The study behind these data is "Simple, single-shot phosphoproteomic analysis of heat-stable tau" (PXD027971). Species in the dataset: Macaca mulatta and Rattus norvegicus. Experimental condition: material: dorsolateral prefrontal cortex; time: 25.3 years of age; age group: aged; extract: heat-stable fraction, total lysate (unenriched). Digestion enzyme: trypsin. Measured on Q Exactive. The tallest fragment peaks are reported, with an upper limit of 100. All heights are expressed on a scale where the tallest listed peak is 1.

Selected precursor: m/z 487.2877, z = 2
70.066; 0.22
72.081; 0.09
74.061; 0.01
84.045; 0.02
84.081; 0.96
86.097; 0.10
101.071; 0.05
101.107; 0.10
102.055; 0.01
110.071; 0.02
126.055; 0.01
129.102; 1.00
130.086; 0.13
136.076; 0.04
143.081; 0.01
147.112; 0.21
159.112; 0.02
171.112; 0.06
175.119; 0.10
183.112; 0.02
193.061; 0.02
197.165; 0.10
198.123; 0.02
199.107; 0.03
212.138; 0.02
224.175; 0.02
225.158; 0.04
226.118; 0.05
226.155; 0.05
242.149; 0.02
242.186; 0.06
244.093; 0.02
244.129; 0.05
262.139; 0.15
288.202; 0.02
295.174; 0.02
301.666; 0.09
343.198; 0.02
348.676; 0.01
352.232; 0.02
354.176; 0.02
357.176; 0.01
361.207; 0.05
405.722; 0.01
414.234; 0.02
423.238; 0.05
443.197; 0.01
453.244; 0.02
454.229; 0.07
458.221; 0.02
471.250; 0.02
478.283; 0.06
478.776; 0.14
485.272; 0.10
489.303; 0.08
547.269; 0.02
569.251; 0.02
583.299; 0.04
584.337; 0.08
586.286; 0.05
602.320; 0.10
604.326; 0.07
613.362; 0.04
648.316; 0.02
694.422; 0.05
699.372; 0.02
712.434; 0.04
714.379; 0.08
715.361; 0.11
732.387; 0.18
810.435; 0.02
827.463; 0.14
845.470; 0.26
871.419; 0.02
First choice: KLQDKVDK
Confidence: 0.99
Molecular formula: C42H76N12O14
Mass error: +0.5 ppm
From protein: Protein kinase C and casein kinase substrate in neurons protein 1 (PACSIN1, G7MRS0)
Location: 190-197
Neutral mass: 972.561 Da
Order not shown by the fragments: none
Matched peaks:
immonium V	72.081
immonium Q-NH3	84.045
immonium K-NH3	84.081
immonium L/I	86.097
immonium Q	101.071
a1	101.107
y1-H2O	129.102
y1-NH3	130.086
y1	147.112
b2-H2O	224.175
b2-NH3	225.158
int LQ	242.149
b2	242.186
int QD	244.093
y2-H2O	244.129
y2	262.139
y3-H2O	343.198
b3-H2O	352.232
int LQD	357.176
y3	361.207
b7-NH3(2+)	405.722
b7(2+)	414.234
y7(2+)	423.238
int DKVD	458.221
precursor-H2O(2+)	478.283
precursor-NH3(2+)	478.776
b4	485.272
y4	489.303
y5	604.326
b5	613.362
b6-H2O	694.422
b6	712.434
y6-H2O	714.379
y6-NH3	715.361
y6	732.387
b7-NH3	810.435
b7	827.463
y7	845.470